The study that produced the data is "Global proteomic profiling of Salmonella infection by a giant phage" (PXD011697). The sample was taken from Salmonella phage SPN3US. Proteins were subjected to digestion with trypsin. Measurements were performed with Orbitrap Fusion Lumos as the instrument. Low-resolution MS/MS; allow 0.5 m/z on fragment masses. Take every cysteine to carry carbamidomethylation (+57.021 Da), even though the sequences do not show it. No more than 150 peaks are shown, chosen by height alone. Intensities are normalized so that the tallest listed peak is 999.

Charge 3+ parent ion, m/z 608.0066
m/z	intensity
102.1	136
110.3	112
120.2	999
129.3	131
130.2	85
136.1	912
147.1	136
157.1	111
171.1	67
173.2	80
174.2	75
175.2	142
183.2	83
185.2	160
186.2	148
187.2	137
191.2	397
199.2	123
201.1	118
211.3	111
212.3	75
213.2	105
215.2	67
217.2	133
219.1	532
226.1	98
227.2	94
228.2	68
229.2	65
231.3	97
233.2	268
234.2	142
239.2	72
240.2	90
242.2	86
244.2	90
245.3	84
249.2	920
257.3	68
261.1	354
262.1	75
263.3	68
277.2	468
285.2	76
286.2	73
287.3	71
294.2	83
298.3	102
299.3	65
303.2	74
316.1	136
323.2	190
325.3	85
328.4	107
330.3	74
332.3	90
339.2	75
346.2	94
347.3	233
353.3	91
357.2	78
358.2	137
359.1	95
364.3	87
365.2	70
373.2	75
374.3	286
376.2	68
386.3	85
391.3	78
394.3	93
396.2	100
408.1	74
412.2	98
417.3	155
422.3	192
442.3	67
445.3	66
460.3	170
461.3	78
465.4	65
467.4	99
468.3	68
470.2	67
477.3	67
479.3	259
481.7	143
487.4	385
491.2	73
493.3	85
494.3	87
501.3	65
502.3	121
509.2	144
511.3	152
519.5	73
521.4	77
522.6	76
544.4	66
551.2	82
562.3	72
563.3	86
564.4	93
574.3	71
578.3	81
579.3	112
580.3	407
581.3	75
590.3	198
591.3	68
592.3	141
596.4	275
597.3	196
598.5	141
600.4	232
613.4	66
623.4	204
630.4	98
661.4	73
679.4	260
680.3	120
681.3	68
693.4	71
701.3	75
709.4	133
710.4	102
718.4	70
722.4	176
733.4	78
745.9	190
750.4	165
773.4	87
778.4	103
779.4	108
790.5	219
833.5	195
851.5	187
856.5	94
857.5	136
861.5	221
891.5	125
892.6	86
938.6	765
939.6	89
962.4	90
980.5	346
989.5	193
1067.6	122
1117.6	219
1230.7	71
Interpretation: AFIPYIQQAW(kyn)ILAQR [0.90]
Mods: oxidation to kynurenine on W10
Formula: C87H132N22O21
Monoisotopic mass: 1820.9937 Da
Precursor mass error: +2.3 ppm
Intensity explained: 28%
Cleavages seen: 12 of 14
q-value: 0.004
Observed mass: 1820.998 Da
Peak labels:
m/z 120.2: imm(F)
m/z 136.1: imm(Y)
m/z 157.1: y1-H2O
m/z 175.2: y1
m/z 191.2: a2
m/z 201.1: b2-H2O
m/z 219.1: b2
m/z 285.2: y2-H2O
m/z 303.2: y2
m/z 332.3: b3
m/z 357.2: y3-NH3
m/z 374.3: y3
m/z 417.3: b7++
m/z 487.4: y4
m/z 564.4: a5
m/z 574.3: b5-H2O
m/z 592.3: b5
m/z 600.4: y5
m/z 745.9: y12++
m/z 773.4: y6-NH3
m/z 790.5: y6
m/z 833.5: b7
m/z 861.5: y7
m/z 989.5: y8
m/z 1117.6: y9
m/z 1230.7: y10